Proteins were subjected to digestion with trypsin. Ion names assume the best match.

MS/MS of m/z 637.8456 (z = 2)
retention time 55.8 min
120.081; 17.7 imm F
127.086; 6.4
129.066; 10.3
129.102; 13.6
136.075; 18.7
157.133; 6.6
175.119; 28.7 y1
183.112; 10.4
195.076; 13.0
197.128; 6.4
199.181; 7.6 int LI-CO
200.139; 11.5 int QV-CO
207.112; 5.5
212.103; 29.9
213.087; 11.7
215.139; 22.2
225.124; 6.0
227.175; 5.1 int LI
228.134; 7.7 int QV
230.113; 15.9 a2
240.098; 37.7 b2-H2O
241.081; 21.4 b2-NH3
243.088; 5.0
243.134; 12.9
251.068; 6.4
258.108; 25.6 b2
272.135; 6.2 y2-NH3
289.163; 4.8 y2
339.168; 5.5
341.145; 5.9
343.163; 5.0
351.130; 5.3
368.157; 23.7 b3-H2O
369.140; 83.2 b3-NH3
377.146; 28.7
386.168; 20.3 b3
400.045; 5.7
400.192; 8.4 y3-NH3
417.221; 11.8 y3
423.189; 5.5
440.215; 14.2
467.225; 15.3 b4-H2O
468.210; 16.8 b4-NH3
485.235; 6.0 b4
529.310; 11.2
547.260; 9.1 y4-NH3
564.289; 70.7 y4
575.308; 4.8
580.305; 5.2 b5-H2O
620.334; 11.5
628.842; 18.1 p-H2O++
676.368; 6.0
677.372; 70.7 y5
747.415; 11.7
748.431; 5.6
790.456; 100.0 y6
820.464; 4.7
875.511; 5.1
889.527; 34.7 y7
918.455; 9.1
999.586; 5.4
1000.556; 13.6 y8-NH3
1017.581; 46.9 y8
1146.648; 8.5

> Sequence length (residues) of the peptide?
Its length is 10 residues.

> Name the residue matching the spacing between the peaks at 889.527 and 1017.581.
Gap: 128.054 | Match: glutamine (Q) | Residue mass: 128.059

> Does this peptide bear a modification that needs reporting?
Modifications to report: none.

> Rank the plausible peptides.
QEQVLIFQNR
Probability: 99%

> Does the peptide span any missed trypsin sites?
Zero.

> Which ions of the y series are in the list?
y1, y2, y3, y4, y5, y6, y7 and y8.

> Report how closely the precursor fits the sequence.
Theoretical m/z = 637.8462, thus error = -1.0 ppm.